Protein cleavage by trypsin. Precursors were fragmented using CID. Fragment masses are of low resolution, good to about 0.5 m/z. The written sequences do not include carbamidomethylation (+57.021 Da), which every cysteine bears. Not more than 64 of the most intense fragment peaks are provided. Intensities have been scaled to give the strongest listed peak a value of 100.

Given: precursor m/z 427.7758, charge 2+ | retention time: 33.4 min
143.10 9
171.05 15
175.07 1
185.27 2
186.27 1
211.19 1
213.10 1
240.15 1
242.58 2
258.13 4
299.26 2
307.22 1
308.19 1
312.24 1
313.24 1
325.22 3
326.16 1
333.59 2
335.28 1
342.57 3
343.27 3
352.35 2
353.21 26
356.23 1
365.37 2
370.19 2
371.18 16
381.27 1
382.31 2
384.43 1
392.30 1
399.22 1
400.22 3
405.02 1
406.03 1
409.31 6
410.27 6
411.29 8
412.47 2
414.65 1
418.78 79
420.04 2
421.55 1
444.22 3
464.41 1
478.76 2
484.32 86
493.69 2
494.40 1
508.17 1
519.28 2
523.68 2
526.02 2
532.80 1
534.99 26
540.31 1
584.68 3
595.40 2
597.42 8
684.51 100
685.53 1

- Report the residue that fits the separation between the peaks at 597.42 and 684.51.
  Taking the difference yields 87.09, in agreement with serine (S), residue mass 87.03.

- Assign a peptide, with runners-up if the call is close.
  AVSIPVLR 99%

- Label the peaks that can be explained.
  m/z 684.51: y6
m/z 484.32: y4
m/z 418.78: prec-H2O 2+
m/z 353.21: b4-H2O
m/z 371.18: b4
m/z 171.05: b2
m/z 143.10: a2
m/z 597.42: y5
m/z 258.13: b3
m/z 299.26: y5 2+
m/z 685.53: y6 isotope

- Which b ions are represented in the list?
  b2, b3 and b4.